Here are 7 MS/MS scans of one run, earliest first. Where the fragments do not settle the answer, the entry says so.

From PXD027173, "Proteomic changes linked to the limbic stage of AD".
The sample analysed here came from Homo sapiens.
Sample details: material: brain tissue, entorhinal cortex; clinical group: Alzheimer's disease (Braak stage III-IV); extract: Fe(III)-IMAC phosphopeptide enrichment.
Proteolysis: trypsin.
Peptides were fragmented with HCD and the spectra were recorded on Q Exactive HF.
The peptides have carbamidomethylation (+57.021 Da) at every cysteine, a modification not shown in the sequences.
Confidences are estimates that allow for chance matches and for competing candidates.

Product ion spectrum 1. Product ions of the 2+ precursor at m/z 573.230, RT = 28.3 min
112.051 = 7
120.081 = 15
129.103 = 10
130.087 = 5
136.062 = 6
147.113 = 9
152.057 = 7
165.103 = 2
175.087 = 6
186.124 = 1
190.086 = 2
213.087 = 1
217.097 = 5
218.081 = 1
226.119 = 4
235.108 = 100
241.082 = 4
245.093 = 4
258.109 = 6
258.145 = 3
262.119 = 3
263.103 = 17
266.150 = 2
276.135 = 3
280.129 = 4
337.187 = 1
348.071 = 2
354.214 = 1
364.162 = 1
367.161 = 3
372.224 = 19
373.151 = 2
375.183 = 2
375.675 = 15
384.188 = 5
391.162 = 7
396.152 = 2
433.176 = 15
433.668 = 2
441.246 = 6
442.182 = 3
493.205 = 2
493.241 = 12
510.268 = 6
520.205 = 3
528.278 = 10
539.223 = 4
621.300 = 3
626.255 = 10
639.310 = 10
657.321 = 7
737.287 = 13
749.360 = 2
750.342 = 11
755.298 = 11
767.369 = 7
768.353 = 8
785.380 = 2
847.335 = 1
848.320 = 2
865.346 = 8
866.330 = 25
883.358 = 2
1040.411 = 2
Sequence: DFQESS[+79.9663]PQK
Chance of being right: 0.99
Modifications: phosphorylation on S6; Intensity explained: 69%; From protein: Microtubule-associated protein 1A (MAP1A, P78559); Residues: 1757-1765; Organism: Homo sapiens
Labelled peaks: 147.113 [y_1], 372.224 [y_3], 539.223 [y_4], 626.255 [y_5], 755.298 [y_6], 883.358 [y_7], 442.182 [y_7^2], 263.103 [b_2], 391.162 [b_3], 520.205 [b_4], 129.103 [y_1-H2O], 130.087 [y_1-NH3], 258.145 [y_2-NH3], 354.214 [y_3-H2O], 441.246 [y_4-H3PO4], 528.278 [y_5-H3PO4], 657.321 [y_6-H3PO4], 737.287 [y_6-H2O], 785.380 [y_7-H3PO4], 865.346 [y_7-H2O], 866.330 [y_7-NH3], 433.176 [y_7-H2O^2], 433.668 [y_7-NH3^2], 245.093 [b_2-H2O], 373.151 [b_3-H2O], 235.108 [a_2], 226.119 [PQ internal], 258.109 [QE internal], 276.135 [FQ internal], 120.081 [Imm-F]

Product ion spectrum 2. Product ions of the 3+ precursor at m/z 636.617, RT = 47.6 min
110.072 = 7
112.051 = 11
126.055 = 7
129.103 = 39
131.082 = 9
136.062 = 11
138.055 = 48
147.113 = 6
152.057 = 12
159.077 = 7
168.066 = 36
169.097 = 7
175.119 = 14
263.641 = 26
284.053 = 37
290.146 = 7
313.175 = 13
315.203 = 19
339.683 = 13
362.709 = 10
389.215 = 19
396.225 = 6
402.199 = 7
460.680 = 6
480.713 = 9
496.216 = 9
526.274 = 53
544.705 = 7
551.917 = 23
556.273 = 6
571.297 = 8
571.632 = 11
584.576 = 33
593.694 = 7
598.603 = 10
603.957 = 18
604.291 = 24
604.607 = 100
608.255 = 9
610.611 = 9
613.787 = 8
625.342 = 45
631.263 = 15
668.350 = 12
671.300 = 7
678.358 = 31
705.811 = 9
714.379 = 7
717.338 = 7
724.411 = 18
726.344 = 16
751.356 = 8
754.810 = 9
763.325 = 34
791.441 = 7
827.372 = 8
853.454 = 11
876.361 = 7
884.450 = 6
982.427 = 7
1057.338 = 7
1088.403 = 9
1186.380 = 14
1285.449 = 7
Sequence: ANSKS[+79.9663]EGS[+79.9663]PVLPHEPAK
Chance of being right: 0.50
Competing matches: ANS[+79.9663]KSEGS[+79.9663]PVLPHEPAK - 0.30; ANS[+79.9663]KS[+79.9663]EGSPVLPHEPAK - 0.10
Too few site-determining ions to place the modification firmly.
From protein: TRAF2 and NCK-interacting protein kinase (TNIK, Q9UKE5); Residues: 762-778; Organism: Homo sapiens
Labelled peaks, assuming the first: 147.113 [y_1], 315.203 [y_3], 678.358 [y_6], 339.683 [y_6^2], 791.441 [y_7], 396.225 [y_7^2], 129.103 [y_1-H2O], 460.680 [b_9-H3PO4^2], 603.957 [parent-H3PO4^3], 110.072 [Imm-H], 604.291 [parent-H3PO4^3 13C]

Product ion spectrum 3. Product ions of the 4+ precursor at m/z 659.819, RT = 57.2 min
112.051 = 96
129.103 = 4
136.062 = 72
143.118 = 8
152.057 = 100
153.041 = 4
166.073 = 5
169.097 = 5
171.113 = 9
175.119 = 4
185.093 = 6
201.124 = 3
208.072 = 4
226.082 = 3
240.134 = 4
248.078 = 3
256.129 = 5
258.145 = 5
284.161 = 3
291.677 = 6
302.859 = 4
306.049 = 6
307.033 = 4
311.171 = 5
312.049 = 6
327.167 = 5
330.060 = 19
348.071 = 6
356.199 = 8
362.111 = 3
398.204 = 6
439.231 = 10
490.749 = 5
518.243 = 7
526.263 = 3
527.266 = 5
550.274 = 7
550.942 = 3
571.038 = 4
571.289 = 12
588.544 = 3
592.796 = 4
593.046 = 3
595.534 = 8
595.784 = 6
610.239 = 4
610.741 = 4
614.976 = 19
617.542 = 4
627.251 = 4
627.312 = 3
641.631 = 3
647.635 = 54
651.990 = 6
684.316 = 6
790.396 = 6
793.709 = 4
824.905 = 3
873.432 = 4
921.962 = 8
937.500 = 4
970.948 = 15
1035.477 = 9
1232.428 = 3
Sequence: AVSPAAAQPPS[+79.9663]PSSAEKPGDEPGRPR
Chance of being right: 0.90
Modifications: phosphorylation on S11; Intensity explained: 29%; From protein: Striated muscle preferentially expressed protein kinase (SPEG, Q15772); Residues: 547-572; Organism: Homo sapiens
Labelled peaks: 175.119 [y_1], 291.677 [y_5^2], 356.199 [y_6^2], 490.749 [y_9^2], 790.396 [y_15^2], 527.266 [y_15^3], 970.948 [y_18^2], 647.635 [y_18^3], 793.709 [y_23^3], 595.534 [y_23^4], 171.113 [b_2], 258.145 [b_3], 824.905 [y_16-H3PO4^2], 921.962 [y_18-H3PO4^2], 240.134 [b_3-H2O], 143.118 [a_2], 256.129 [SPA internal], 284.161 [VSP internal], 311.171 [PAAA internal], 327.167 [SPAA internal], 362.111 [PPS[+79.9663] internal], 398.204 [KPGD internal], 439.231 [PAAAQ internal], 595.784 [y_23^4 13C]

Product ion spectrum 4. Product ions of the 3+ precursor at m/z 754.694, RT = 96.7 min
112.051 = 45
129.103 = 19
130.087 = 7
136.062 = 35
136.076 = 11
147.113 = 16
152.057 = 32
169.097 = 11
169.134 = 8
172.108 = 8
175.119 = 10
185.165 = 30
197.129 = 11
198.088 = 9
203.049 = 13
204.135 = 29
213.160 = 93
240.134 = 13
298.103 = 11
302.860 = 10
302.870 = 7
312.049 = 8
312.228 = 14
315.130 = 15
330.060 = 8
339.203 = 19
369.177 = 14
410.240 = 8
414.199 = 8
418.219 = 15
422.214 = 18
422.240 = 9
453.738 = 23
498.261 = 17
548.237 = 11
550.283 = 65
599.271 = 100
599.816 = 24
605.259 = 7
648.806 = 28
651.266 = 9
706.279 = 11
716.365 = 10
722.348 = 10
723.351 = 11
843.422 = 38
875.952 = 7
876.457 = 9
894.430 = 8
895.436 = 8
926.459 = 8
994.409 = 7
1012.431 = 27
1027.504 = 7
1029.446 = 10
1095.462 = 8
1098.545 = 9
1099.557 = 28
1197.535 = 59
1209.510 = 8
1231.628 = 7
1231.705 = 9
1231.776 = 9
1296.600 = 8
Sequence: QADVPAAVTAAAATT[+79.9663]PAAEDAAAK
Chance of being right: 0.55
Competing matches: QADVPAAVT[+79.9663]AAAATTPAAEDAAAK - 0.20; QADVPAAVTAAAAT[+79.9663]TPAAEDAAAK - 0.10
Too few site-determining ions to place the modification firmly.
From protein: Neuromodulin (GAP43, P17677); Residues: 167-190; Organism: Homo sapiens
Labelled peaks, assuming the first: 147.113 [y_1], 843.422 [y_9], 422.214 [y_9^2], 315.130 [b_3], 414.199 [b_4], 129.103 [y_1-H2O], 130.087 [y_1-NH3], 926.459 [y_10-H3PO4], 1027.504 [y_11-H3PO4], 1098.545 [y_12-H3PO4], 875.952 [y_20-H3PO4^2], 298.103 [b_3-NH3], 172.108 [a_2], 876.457 [y_20-H3PO4^2 13C]

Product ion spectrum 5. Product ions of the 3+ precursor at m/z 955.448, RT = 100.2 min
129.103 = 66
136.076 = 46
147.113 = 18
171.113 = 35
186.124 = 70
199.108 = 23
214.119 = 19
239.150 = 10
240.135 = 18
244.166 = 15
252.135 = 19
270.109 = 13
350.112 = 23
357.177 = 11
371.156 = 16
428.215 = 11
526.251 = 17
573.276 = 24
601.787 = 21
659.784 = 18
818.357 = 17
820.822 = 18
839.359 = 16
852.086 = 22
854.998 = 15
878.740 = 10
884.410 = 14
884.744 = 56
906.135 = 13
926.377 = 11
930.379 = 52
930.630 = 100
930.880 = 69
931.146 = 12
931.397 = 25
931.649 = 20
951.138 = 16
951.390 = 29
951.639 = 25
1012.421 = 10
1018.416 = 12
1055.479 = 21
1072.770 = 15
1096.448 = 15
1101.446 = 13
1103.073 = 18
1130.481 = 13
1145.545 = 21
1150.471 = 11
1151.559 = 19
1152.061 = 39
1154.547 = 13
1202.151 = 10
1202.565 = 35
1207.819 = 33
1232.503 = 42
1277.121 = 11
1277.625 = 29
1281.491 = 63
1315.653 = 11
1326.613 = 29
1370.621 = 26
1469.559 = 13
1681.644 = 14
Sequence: NVPAT[+79.9663]PPRTGS[+79.9663]PLTIGPGNDQSATEVK
Chance of being right: 0.55
Labelled peaks: 147.113 [y_1], 1145.545 [y_11], 573.276 [y_11^2], 1202.565 [y_12], 601.787 [y_12^2], 1315.653 [y_13], 1151.559 [y_22^2], 884.410 [y_25^3], 214.119 [b_2], 129.103 [y_1-H2O], 1277.121 [y_25-H3PO4^2], 186.124 [a_2], 1152.061 [y_22^2 13C], 1277.625 [y_25-H3PO4^2 13C]

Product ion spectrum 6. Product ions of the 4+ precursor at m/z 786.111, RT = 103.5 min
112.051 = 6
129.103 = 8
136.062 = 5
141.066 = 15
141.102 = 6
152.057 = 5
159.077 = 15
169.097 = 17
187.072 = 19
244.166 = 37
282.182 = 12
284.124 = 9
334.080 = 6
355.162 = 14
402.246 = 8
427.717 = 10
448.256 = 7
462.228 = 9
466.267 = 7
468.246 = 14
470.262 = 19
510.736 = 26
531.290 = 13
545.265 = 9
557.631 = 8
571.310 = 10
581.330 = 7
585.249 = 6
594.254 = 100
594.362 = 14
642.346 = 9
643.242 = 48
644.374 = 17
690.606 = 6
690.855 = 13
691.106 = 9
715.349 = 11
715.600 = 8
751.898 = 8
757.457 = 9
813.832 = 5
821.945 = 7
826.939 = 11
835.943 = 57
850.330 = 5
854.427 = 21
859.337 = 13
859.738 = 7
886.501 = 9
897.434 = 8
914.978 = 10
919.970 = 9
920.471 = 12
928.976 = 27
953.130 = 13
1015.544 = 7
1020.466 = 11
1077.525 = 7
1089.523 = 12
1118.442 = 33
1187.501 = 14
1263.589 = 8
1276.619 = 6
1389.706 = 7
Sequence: S[+79.9663]VVNSPHHSTQSDTCPLAQEEILEINR
Chance of being right: 0.60
Competing matches: SVVNS[+79.9663]PHHSTQSDTCPLAQEEILEINR - 0.15
Too few site-determining ions to place the modification firmly.
Labelled peaks, assuming the first: 402.246 [y_3], 531.290 [y_4], 644.374 [y_5], 757.457 [y_6], 886.501 [y_7], 1015.544 [y_8], 859.337 [b_15^2], 169.097 [b_2-H3PO4], 850.330 [b_15-H2O^2]

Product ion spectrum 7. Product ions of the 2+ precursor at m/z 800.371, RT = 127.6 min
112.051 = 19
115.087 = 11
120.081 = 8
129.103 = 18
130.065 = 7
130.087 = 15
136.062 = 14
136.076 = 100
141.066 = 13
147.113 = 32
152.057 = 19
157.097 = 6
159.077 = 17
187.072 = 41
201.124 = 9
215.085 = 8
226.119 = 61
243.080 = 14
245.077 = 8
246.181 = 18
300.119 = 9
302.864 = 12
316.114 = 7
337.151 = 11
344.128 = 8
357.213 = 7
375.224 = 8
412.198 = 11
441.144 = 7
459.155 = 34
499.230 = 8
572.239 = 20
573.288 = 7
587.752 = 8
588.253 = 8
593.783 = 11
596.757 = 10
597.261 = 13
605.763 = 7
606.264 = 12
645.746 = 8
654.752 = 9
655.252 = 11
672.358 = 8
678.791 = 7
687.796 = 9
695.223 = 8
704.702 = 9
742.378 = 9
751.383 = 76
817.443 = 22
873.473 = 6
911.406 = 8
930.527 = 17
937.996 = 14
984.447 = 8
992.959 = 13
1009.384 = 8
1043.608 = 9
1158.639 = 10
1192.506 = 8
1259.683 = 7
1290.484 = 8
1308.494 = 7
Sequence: [+42.0106]-S[+79.9663]MTDLLNAEDIKK
Chance of being right: 0.98
Modifications: acetylation on the N-terminus and phosphorylation on S1; Intensity explained: 31%; From protein: Parvalbumin alpha (PVALB, P20472); Residues: 2-14; Organism: Homo sapiens
Labelled peaks: 147.113 [y_1], 817.443 [y_7], 930.527 [y_8], 1043.608 [y_9], 1158.639 [y_10], 1259.683 [y_11], 129.103 [y_1-H2O], 130.087 [y_1-NH3], 243.080 [b_2-H3PO4], 344.128 [b_3-H3PO4], 459.155 [b_4-H3PO4], 572.239 [b_5-H3PO4], 751.383 [parent-H3PO4^2], 316.114 [AED internal], 357.213 [DIK internal]